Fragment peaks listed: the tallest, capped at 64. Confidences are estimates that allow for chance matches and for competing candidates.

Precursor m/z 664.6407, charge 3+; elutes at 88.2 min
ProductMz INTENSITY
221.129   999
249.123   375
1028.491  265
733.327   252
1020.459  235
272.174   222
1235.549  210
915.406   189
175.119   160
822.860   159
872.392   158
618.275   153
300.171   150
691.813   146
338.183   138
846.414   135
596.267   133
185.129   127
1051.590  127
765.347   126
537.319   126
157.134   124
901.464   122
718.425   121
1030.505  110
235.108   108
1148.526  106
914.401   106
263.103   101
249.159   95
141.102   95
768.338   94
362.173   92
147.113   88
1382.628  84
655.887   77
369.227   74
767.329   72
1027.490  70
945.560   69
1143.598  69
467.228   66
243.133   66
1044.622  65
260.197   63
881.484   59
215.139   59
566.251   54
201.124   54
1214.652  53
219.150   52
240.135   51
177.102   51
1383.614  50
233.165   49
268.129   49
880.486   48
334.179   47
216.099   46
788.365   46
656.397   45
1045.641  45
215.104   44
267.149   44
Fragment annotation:
ion	m/z
y1 +R	175.12
y2 +Y	338.18
y3 +E	467.23
y4 +E	596.27
y5 +H	733.33
y6 +L	846.41
y7 +C(pam)	1020.46
y8 +Q	1148.53
y9 +S	1235.55
y9^2+	618.28
y10 +F	1382.63
y10^2+	691.81
y11^2+ +F	765.35
y12^2+ +D	822.86
y13^2+ +V	872.39
b2 +TF	249.12
y8-17^2+	566.25
a2	221.13
VD internal	215.10
SQ internal	216.10
FS internal	235.11
DF internal	263.10
FVD internal	362.17
Proposed peptide: TFVDFFSQC(pam)LHEEYR
Estimated confidence: probable
Calculated mass: 1990.8883 Da
Mass error: +6.0 ppm
Cleavages seen: 13 of 14
Species: Homo sapiens

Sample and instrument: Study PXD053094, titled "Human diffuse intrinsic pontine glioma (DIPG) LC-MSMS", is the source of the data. The sample material stems from Homo sapiens. Experimental condition: material: anti-Flag immunoprecipitate from whole-cell lysate; extract: Flag affinity pull-down, SDS-PAGE gel bands. The proteins had been digested by trypsin. Instrument: Q Exactive HF (fragmentation by HCD).